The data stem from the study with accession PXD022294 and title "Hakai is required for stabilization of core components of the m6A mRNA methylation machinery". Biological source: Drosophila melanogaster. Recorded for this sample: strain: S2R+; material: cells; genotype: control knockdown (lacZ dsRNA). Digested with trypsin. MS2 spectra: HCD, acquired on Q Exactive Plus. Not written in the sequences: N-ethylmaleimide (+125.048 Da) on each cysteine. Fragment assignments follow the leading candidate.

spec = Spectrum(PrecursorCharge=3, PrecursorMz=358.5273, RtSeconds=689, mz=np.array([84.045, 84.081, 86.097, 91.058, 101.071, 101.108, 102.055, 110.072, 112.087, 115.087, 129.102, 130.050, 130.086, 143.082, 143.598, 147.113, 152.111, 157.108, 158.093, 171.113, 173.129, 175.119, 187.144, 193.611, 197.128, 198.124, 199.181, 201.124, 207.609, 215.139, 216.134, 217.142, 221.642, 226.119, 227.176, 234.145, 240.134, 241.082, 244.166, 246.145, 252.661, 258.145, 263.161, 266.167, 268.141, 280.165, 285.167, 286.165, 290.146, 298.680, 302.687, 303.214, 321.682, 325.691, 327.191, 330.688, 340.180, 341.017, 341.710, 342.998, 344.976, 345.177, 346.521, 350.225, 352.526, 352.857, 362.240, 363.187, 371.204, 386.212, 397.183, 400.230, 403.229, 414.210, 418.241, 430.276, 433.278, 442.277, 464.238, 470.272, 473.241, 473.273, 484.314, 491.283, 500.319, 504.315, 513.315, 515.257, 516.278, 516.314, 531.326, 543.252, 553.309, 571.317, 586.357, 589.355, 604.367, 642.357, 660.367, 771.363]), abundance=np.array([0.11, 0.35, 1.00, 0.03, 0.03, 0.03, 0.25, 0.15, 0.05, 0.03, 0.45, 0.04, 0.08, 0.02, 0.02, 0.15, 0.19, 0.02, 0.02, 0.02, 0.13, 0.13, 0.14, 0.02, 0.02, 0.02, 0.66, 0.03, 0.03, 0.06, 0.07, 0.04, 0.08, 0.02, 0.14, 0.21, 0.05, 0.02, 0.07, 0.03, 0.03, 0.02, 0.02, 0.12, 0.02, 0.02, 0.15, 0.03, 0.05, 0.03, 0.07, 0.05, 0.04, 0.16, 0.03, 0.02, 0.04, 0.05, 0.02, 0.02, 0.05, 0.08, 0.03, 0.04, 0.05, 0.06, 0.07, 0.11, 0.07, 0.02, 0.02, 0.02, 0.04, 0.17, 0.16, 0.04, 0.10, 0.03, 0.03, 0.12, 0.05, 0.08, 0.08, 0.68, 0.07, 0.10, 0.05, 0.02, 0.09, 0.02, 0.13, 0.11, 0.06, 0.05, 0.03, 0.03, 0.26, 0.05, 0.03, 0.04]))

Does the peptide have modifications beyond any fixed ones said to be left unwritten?
No, none.

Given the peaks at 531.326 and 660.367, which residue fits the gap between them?
Taking the difference yields 129.041, in agreement with glutamate (E), residue mass 129.043.

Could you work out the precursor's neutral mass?
It comes to 1072.560 Da, via (m/z − 1.00728) × 3.

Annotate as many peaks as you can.
147.11  y1
303.21  y2
152.11  y2^2
418.24  y3
531.33  y4
266.17  y4^2
660.37  y5
330.69  y5^2
285.17  b2
414.21  b3
207.61  b3^2
543.25  b4
771.36  b6
464.24  b7^2
129.10  y1-H2O
130.09  y1-NH3
143.60  y2-NH3^2
400.23  y3-H2O
513.32  y4-H2O
642.36  y5-H2O
321.68  y5-H2O^2
268.14  b2-NH3
397.18  b3-NH3
386.21  a3
515.26  a4
352.53  precursor-H2O^3
352.86  precursor-NH3^3
84.05  immonium E-H2O
84.08  immonium K-NH3
86.10  immonium L/I
101.07  immonium Q
101.11  immonium K
102.06  immonium E
112.09  immonium R-NH3

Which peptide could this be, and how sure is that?
RQEELDRK
Reliability: confident, 99%